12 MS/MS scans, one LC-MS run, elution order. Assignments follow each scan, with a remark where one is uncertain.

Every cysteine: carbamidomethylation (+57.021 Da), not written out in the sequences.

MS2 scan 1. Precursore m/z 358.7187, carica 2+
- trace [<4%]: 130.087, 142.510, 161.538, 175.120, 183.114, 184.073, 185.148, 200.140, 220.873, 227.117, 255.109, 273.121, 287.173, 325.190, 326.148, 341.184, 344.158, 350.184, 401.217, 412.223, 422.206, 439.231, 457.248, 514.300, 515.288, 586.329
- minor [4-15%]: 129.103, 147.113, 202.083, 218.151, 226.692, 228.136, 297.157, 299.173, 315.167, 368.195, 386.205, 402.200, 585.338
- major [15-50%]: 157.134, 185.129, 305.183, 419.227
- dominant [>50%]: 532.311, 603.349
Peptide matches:
1) IALNSAK, 0.99
Assignments: 603.35 [y6] | 532.31 [y5] | 157.13 [a2] | 419.23 [y4] | 305.18 [y3] | 185.13 [b2] | 218.15 [y2] | 147.11 [y1] | 129.10 [y1-H2O] | 202.08 [NS internal] | 402.20 [y4-NH3] | 297.16 [LNS-H2O internal] | 315.17 [LNS internal] | 228.14 [LN internal] | 386.21 [ALNS internal] | 299.17 [ALN internal] | 585.34 [y6-H2O] | 130.09 [y1-NH3] | 200.14 [y2-H2O] | 273.12 [NSA internal] | 515.29 [y5-NH3] | 255.11 [NSA-H2O internal] | 514.30 [y5-H2O] | 287.17 [y3-H2O] | 401.22 [y4-H2O] | 184.07 [NS-H2O internal]

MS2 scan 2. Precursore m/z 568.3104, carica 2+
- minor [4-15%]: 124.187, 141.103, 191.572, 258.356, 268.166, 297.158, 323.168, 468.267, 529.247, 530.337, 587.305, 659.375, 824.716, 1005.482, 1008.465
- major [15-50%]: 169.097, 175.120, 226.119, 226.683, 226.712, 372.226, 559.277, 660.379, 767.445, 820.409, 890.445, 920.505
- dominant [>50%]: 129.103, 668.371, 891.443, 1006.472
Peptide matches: unassigned

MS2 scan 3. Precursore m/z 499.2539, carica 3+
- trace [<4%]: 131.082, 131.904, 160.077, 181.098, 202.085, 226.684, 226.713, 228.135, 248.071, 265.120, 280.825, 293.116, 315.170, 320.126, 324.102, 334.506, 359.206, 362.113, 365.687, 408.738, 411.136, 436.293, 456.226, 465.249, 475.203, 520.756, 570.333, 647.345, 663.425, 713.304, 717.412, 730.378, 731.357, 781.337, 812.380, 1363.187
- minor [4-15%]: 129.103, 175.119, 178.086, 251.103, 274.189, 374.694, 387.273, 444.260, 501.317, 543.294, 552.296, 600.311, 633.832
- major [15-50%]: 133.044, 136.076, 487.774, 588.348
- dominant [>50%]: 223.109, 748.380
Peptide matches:
1) NPLM[Oxidation]YLTGVQTDK, 0.60
2) another sequence or form, 0.40
Assignments: 748.38 [b6] | 136.08 [imm(Y)] | 374.69 [y7++] | 633.83 [y11-H2O++] | 129.10 [y1-H2O] | 731.36 [b6-NH3] | 730.38 [y7-H2O] | 647.35 [y6] | 365.69 [y7-H2O++] | 315.17 [y6-H2O++]

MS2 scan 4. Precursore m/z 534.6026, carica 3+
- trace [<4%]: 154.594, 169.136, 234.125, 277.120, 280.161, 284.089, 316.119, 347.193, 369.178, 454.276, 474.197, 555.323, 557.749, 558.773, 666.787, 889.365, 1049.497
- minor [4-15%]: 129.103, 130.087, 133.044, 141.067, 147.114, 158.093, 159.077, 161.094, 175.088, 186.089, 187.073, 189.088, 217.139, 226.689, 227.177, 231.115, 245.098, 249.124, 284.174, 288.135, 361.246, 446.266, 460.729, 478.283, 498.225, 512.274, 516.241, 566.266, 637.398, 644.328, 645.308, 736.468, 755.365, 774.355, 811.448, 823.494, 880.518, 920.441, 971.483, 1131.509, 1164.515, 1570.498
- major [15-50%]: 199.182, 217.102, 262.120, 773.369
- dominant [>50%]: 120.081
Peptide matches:
1) IIIMCCANATGLHK, 0.90
Assignments: 199.18 [a2] | 129.10 [y1-H2O] | 147.11 [y1] | 130.09 [y1-NH3] | 566.27 [y10++] | 811.45 [y8] | 971.48 [y9] | 133.04 [imm(C(cam))] | 227.18 [b2] | 1131.51 [y10] | 284.17 [y2] | 555.32 [y5] | 557.75 [y10-NH3++] | 454.28 [y4]
Likely interfering peptide: TSGSVYITLK, 2+, precursor 534.80. Ions: 189.09 [b2] | 361.25 [y3] | 637.40 [y5] | 736.47 [y6] | 823.49 [y7] | 880.52 [y8]

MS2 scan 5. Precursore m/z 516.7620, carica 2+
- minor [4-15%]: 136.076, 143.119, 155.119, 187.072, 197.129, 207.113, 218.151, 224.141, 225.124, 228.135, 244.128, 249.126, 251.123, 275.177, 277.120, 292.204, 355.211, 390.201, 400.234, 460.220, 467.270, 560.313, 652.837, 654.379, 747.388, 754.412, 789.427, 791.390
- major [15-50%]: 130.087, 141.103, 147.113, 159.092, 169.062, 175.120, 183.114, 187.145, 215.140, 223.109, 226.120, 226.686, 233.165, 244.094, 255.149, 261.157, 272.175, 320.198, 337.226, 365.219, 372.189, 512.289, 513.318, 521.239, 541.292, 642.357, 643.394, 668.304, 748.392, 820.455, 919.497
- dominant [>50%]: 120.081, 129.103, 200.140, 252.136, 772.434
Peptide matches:
1) [Acetyl]-SGGFELQPR, 0.85
2) another sequence or form, 0.15
Assignments: 120.08 [imm(F)] | 642.36 [y5] | 272.18 [y2] | 513.32 [y4] | 244.09 [b3] | 175.12 [y1] | 255.15 [y2-NH3] | 169.06 [b2-H2O] | 789.43 [y6] | 400.23 [y3] | 390.20 [FEL internal] | 187.07 [b2]

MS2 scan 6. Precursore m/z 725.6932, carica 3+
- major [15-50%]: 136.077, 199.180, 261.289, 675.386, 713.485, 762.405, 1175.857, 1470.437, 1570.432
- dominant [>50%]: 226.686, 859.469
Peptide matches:
1) LLSEGVCTNDNIPSVSSINR, 0.60
2) another sequence or form, 0.40
Assignments: 859.47 [y8] | 199.18 [a2] | 762.41 [y7] | 675.39 [y6]

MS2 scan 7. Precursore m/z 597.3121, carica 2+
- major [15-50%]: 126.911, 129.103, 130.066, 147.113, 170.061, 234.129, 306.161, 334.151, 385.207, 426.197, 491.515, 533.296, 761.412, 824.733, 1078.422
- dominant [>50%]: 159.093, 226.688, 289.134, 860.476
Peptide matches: no reliable match

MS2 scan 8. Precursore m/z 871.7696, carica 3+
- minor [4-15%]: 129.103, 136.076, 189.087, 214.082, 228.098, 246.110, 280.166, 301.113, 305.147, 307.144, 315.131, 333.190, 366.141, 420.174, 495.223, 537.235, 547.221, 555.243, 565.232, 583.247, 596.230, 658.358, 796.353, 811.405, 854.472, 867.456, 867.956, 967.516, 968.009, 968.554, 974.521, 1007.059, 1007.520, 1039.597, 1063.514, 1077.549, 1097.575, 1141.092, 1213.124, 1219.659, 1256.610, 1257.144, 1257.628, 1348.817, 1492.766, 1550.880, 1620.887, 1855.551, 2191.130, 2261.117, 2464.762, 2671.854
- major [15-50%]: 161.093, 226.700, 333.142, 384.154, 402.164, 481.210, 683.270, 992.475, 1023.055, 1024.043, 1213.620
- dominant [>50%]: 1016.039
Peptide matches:
1) SSGTSYPDVLKCLKAPILSDSSCK, 0.90
Assignments: 1016.04 [y18++] | 402.16 [b5-H2O] | 481.21 [y4] | 683.27 [y6] | 333.14 [b4] | 136.08 [imm(Y)] | 565.23 [b6-H2O] | 1097.58 [y19++] | 1007.52 [y18-NH3++] | 555.24 [a6] | 307.14 [y2] | 1141.09 [y20++] | 420.17 [b5] | 246.11 [SGT internal] | 305.15 [a4] | 228.10 [SGT-H2O internal] | 583.25 [b6] | 1077.55 [y10] | 315.13 [b4-H2O] | 214.08 [b3-H2O] | 967.52 [y17++] | 129.10 [y1-H2O] | 796.35 [y7] | 596.23 [y5]

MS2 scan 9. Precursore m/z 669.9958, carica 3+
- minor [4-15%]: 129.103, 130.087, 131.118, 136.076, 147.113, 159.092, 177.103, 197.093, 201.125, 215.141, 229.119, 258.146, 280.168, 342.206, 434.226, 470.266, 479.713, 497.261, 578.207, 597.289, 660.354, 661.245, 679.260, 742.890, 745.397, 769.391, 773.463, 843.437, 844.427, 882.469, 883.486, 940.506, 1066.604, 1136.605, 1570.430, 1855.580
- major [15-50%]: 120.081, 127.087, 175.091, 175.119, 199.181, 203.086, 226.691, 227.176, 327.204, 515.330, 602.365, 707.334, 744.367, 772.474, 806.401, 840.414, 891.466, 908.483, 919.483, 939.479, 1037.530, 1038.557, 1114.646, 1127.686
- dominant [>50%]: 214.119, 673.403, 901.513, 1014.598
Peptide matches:
1) CCSAVTPVTILVFCGPAR, 0.85
2) another sequence or form, 0.15
Assignments: 707.33 [y6] | 806.40 [y7] | 120.08 [imm(F)] | 175.12 [y1] | 919.48 [y8] | 679.26 [b6] | 661.25 [b6-H2O] | 578.21 [b5]
Likely interfering peptide: VNILEVASGAVLR, 2+, precursor 670.90. Ions: 214.12 [b2] | 327.20 [b3] | 515.33 [y5] | 602.37 [y6] | 673.40 [y7] | 772.47 [y8] | 883.49 [b9] | 901.51 [y9] | 1014.60 [y10] | 1127.69 [y11]

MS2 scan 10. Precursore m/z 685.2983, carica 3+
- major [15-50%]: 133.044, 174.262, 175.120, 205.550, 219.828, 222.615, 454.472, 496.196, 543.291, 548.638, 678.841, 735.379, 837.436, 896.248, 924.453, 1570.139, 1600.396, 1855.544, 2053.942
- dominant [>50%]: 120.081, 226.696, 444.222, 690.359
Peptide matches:
1) TMTCEYALCSFFVPGDR, 0.90
Assignments: 120.08 [imm(F)] | 444.22 [y4] | 690.36 [y6] | 543.29 [y5] | 222.62 [y4++] | 924.45 [y8] | 133.04 [imm(C(cam))] | 175.12 [y1] | 837.44 [y7]

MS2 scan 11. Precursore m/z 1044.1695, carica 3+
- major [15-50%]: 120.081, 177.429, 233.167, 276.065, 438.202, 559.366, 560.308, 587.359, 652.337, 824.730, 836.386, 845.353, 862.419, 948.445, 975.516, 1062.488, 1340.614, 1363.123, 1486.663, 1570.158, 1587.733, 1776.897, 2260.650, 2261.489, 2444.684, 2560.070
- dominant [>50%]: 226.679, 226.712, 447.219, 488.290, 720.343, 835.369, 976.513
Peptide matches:
1) VGLFAVCDIPAGTELTFNYNLDCLGNEK, 0.90
Assignments: 835.37 [y7] | 488.29 [b5] | 976.51 [b9 isotope] | 447.22 [y4] | 720.34 [y6] | 1486.66 [y12] | 975.52 [b9] | 948.45 [y8] | 1587.73 [y13] | 862.42 [b8] | 120.08 [imm(F)] | 1062.49 [y9] | 559.37 [a6] | 587.36 [b6] | 560.31 [y5]

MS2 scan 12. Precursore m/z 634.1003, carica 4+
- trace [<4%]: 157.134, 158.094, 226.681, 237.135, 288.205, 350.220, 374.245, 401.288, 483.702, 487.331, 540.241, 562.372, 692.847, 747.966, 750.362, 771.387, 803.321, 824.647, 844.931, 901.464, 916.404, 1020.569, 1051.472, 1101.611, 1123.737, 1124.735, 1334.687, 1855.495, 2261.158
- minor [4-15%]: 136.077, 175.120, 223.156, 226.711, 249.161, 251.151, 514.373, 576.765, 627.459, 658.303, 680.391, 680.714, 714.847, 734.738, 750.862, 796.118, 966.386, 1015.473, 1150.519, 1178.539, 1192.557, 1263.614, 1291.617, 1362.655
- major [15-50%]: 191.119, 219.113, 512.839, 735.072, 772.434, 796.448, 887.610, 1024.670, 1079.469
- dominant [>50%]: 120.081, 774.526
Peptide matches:
1) FAIYSARDDEELVHIFLLILR, 0.99
Assignments: 120.08 [imm(F)] | 774.53 [y6] | 191.12 [a2] | 887.61 [y7] | 219.11 [b2] | 735.07 [y18+++ isotope] | 1024.67 [y8] | 512.84 [y8++] | 772.43 [y19+++] | 796.45 [y20+++ isotope] | 627.46 [y5] | 734.74 [y18+++] | 514.37 [y4] | 175.12 [y1] | 136.08 [imm(Y)] | 1150.52 [b10-H2O] | 223.16 [HI-CO internal] | 796.12 [y20+++] | 251.15 [HI internal] | 680.39 [y17+++] | 1101.61 [y18++] | 401.29 [y3] | 1124.74 [y9 isotope] | 562.37 [y9++] | 374.25 [IFL internal] | 1123.74 [y9] | 288.21 [y2] | 747.97 [y12++] | 237.14 [VH internal] | 350.22 [LVH internal] | 158.09 [y1-NH3] | 487.33 [IFLL internal]

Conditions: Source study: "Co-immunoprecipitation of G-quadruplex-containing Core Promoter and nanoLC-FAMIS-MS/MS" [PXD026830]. The origin of the sample is Homo sapiens. Experimental condition: strain: HEK293T; material: nuclear extract; extract: pull-down with biotinylated G4-containing core promoter DNA; treatment: vehicle (DMSO). The protein sample was treated with trypsin for digestion. Note that the data were acquired on Orbitrap Exploris 480 with HCD fragmentation.